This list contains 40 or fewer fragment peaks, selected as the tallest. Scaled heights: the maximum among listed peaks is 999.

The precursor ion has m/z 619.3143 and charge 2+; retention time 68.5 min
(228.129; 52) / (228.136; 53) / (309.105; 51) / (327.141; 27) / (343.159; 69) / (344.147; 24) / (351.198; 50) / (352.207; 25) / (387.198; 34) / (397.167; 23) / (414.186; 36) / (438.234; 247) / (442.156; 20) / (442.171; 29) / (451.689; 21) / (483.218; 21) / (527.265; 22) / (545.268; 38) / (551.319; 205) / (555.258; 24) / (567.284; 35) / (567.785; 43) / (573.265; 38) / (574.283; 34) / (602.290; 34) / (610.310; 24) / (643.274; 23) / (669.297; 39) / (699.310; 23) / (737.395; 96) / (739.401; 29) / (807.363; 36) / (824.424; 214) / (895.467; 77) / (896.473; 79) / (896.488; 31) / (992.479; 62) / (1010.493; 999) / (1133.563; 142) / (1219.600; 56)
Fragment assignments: y9 = 1010.493 | y4 = 438.234 | y7 = 824.424 | y5 = 551.319 | y6 = 737.395 | y8 iso1 = 896.473 | y8 = 895.467 | b3 = 343.159 | y9-H2O = 992.479 | b2 = 228.136 | y3 = 351.198 | b6-H2O = 669.297 | prec-H2O^2 = 610.310 | b4-NH3 = 397.167 | b5-H2O = 483.218
Rank 1: NIDASWLSFGK
Posterior probability: 99%
Competing matches: -
Bond coverage: 7 of 10
Protein match: SusC-like TonB-dependent receptor (Fjoh_0403, A5FMY7)
Residues: 683-693
Protein's organism: Flavobacterium johnsoniae
Precursor neutral mass: 1236.614 Da
Order not fixed by the main ion series: N1-I2, F9-K11

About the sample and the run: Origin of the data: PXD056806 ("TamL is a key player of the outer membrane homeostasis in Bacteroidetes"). Source species: Flavobacterium johnsoniae. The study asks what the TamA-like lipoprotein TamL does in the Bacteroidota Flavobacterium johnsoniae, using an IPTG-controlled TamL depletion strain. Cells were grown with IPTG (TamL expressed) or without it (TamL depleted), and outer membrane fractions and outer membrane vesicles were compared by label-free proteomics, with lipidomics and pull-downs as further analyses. Conditions of this sample: medium: CYE medium. The sample was digested using trypsin. The data come from timsTOF Pro.